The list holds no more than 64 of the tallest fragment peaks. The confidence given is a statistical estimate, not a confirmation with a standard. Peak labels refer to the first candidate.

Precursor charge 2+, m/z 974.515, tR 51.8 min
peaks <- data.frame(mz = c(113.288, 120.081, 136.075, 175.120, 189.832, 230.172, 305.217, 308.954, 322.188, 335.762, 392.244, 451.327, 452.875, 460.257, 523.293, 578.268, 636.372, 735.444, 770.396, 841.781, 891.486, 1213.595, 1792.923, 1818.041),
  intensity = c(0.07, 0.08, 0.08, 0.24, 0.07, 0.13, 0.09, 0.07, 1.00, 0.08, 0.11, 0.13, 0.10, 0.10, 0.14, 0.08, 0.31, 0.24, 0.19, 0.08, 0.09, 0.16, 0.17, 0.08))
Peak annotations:
322.188 y2
636.372 b3
175.120 y1
735.444 b4
770.396 y6
1213.595 y11
523.293 b2
392.244 b1
305.217 intact tag
136.075 imm. Y
120.081 imm. F
Possible identities:
* (tmtpro)-SMLVISGGEGYIDFR (near certain, 99%)
Chemical formula: C81[13C]7H139N19[15N]2O26S
Explained intensity: 68%
Bonds covered: 7 of 14

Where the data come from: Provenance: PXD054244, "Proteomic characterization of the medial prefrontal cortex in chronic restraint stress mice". In terms of species, the sample is from Mus musculus. Experimental condition: material: medial prefrontal cortex. Protease for the digest: trypsin. Data were collected on Orbitrap Fusion Lumos.